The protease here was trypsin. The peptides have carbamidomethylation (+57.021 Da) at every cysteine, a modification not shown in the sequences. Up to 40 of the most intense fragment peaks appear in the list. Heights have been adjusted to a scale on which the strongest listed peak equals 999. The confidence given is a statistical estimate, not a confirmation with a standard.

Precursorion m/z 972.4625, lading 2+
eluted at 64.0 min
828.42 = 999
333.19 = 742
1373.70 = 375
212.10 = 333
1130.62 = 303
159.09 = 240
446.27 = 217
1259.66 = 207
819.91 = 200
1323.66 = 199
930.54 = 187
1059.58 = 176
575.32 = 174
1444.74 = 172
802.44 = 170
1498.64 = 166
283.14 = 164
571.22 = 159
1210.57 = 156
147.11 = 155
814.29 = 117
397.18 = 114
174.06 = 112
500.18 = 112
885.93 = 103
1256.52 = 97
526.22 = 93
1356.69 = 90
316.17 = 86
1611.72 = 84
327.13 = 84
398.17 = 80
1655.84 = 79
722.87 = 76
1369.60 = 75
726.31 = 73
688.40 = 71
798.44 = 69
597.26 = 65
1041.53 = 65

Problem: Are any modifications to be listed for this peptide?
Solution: Yes, the following: acetylation on the N-terminus.

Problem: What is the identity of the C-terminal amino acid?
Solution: K = lysine.

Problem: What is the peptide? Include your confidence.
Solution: [Acetyl]-MDPNANEAEKNIEIWK [0.99]

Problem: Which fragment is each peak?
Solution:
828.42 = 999 [y14^2+]
333.19 = 742 [y2]
1373.70 = 375 [y11]
212.10 = 333 [internal-PN]
1130.62 = 303 [y9]
159.09 = 240 [W immonium]
446.27 = 217 [y3]
1259.66 = 207 [y10]
819.91 = 200 [y14-NH3^2+]
1323.66 = 199 [?]
930.54 = 187 [y7]
1059.58 = 176 [y8]
575.32 = 174 [y4]
1444.74 = 172 [y12]
802.44 = 170 [y6]
1498.64 = 166 [b13]
283.14 = 164 [internal-PNA]
571.22 = 159 [b5]
1210.57 = 156 [?]
147.11 = 155 [y1]
814.29 = 117 [?]
397.18 = 114 [internal-PNAN]
174.06 = 112 [b1]
500.18 = 112 [b4]
885.93 = 103 [y15^2+]
1256.52 = 97 [b11]
526.22 = 93 [internal-PNANE]
1356.69 = 90 [y11-NH3]
316.17 = 86 [y2-NH3]
1611.72 = 84 [b14]
327.13 = 84 [internal-DPN]
398.17 = 80 [internal-DPNA]
1655.84 = 79 [y14]
722.87 = 76 [y12^2+]
1369.60 = 75 [b12]
726.31 = 73 [?]
688.40 = 71 [y5]
798.44 = 69 [?]
597.26 = 65 [internal-PNANEA]
1041.53 = 65 [?]

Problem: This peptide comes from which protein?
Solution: eRF1/Pelota-like N-terminal domain-containing protein (SMACR_08845, A0A8S8ZVL2), residues 1 to 16.

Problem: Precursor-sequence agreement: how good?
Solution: Theory gives m/z 972.4620; the error is then +0.5 ppm.

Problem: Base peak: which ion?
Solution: The peak at m/z 828.42 is assigned to y14^2+, which represents the last 14 residues (PNANEAEKNIEIWK), charge 2+.